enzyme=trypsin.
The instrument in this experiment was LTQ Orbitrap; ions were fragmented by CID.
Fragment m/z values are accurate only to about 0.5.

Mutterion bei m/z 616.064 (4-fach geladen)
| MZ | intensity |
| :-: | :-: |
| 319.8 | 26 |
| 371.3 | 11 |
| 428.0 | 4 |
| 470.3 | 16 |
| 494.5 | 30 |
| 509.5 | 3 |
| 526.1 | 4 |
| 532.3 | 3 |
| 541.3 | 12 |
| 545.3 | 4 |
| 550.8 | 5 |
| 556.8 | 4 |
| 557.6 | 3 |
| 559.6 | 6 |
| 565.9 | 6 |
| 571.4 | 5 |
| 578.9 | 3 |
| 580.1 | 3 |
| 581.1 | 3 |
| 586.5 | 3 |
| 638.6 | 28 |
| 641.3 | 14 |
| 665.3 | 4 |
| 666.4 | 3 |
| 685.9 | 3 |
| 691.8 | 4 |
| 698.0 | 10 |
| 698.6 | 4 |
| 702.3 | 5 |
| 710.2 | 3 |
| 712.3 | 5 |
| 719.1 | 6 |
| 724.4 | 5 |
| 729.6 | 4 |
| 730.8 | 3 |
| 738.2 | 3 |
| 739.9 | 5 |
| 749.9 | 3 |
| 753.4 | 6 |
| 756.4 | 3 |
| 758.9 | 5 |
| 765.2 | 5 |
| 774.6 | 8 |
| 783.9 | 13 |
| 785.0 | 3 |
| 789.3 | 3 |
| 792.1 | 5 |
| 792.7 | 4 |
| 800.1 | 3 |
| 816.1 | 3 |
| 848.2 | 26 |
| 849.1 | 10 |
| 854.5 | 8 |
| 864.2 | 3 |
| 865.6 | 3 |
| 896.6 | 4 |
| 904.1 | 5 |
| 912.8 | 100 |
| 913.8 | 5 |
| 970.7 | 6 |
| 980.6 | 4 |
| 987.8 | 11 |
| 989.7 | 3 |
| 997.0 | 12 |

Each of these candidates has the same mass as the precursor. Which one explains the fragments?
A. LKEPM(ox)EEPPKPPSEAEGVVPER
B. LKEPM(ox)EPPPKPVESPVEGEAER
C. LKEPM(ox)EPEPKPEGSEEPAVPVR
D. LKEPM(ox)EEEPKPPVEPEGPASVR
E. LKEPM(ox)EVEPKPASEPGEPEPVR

Option C. The b and y ion matches total 6 for A, 6 for B, 15 for C, 7 for D and 5 for E.

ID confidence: 0.98
Fragment annotation:
y6 2+	319.8
y3 or b3	371.3
y4	470.3
y5 or y15 3+	541.3
y6	638.6
b17 3+	641.3
b15 2+	848.2
y8	896.6
b16 2+	912.8
b8	970.7
b18-H2O 2+	987.8